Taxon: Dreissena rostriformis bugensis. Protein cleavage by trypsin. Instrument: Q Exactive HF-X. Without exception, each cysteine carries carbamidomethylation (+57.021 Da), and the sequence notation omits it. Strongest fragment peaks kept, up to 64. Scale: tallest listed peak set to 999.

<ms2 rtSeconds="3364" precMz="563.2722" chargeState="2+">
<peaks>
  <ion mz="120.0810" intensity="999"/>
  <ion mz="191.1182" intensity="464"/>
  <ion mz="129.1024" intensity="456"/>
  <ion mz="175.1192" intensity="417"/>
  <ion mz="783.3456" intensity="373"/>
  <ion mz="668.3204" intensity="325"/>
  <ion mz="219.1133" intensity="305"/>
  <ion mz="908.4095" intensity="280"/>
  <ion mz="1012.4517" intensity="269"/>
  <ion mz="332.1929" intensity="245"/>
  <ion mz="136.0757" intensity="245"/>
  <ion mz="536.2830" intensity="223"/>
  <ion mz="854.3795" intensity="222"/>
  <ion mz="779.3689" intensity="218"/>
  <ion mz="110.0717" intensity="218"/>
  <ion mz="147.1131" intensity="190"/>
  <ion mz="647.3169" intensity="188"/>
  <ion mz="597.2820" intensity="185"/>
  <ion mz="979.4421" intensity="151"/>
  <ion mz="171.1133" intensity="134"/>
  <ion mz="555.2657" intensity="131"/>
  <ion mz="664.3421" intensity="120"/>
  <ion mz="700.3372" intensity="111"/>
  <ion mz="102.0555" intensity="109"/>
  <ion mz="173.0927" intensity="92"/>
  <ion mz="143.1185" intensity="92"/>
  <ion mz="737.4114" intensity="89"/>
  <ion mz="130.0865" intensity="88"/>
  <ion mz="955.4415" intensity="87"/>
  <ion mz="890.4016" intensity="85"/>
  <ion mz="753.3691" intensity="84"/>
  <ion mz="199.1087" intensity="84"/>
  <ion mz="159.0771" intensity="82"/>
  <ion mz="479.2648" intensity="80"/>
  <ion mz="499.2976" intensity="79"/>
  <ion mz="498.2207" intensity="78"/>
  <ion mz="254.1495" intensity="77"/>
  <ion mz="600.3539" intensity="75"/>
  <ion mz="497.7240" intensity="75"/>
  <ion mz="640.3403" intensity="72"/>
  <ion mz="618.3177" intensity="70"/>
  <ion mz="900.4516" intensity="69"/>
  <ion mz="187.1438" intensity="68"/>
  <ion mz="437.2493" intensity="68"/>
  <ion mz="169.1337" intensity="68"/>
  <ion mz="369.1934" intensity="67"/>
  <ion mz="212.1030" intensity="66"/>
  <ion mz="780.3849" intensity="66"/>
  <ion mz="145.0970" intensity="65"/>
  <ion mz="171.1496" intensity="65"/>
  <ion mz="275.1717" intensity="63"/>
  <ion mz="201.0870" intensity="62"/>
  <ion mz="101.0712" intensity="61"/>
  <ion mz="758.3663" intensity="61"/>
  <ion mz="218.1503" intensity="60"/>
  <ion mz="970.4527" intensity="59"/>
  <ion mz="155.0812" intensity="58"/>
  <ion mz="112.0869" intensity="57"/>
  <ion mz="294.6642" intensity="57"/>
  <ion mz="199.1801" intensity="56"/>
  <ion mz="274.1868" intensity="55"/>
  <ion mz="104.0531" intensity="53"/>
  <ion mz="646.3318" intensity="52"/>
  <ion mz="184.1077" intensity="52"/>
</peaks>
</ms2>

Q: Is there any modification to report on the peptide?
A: No modification to report.

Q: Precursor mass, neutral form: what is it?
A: M = (m/z − 1.00728) × 2 = 1124.530 Da.

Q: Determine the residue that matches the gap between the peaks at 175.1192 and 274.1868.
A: The residue mass of valine (V) is 99.0684, which matches the gap of 99.0676.

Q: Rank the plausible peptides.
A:
  LGTADACYVR (firm)

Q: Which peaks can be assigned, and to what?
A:
112.0869  imm. R-NH3
136.0757  imm. Y
143.1185  a2
171.1133  b2
175.1192  y1
254.1495  b3-H2O
274.1868  y2
437.2493  y3
497.7240  y9-H2O^2
498.2207  y9-NH3^2
597.2820  y4
668.3204  y5
783.3456  y6
854.3795  y7
955.4415  y8
1012.4517  y9

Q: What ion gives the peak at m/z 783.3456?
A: The signal at m/z 783.3456 corresponds to y6, namely the last 6 residues (DACYVR), charge 1+.

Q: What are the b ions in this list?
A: b2.